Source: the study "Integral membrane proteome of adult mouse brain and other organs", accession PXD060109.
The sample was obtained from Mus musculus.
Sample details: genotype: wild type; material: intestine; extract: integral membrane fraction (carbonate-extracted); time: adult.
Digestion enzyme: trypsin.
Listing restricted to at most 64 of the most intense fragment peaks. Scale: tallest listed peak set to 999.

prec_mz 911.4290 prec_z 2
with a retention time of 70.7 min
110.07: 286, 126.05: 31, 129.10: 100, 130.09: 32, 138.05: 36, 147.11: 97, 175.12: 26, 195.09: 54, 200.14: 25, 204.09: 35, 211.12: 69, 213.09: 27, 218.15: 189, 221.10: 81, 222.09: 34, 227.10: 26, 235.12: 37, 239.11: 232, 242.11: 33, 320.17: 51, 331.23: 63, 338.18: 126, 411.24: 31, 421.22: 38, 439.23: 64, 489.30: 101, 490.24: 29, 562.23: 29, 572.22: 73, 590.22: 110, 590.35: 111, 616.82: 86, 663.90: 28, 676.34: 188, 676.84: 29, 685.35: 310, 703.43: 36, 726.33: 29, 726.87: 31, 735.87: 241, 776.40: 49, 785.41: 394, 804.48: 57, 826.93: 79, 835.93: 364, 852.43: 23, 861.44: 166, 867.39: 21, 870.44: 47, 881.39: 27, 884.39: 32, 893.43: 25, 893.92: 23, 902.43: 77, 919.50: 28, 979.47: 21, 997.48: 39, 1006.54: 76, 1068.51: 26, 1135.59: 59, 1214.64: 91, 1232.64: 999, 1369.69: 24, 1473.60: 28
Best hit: C[Trioxidation]TVTHPESDTLTGTIAK
Est. probability: 90%
Modifications: trioxidation on C1 | Elemental formula: C74H124N20O31S | Matched intensity: 85% | Bond coverage: 15 of 16
Marked peaks: 1232.64 [y12] | 785.41 [y15(2+)] | 835.93 [y16(2+)] | 685.35 [y13(2+)] | 110.07 [immonium H] | 735.87 [y14(2+)] | 239.11 [internal-TH] | 218.15 [y2] | 676.34 [y13-H2O(2+)] | 338.18 [internal-VTH] | 590.35 [y6] | 590.22 [b5] | 489.30 [y5] | 129.10 [y1-H2O] | 147.11 [y1] | 1214.64 [y12-H2O] | 616.82 [y12(2+)] | 221.10 [internal-TH-H2O] | 826.93 [y16-H2O(2+)] | 902.43 [precursor-H2O(2+)] | 1006.54 [y10] | 572.22 [b5-H2O] | 211.12 [internal-TH-CO] | 439.23 [internal-TVTH] | 331.23 [y3] | 1135.59 [y11] | 804.48 [y8] | 320.17 [internal-VTH-H2O] | 776.40 [y15-H2O(2+)] | 235.12 [internal-HP] | 703.43 [y7] | 130.09 [y1-NH3] | 726.87 [y14-H2O(2+)] | 562.23 [a5] | 676.84 [y13-NH3(2+)] | 1473.60 [b14-H2O] | 919.50 [y9] | 227.10 [internal-PE] | 200.14 [y2-H2O] | 1369.69 [y13]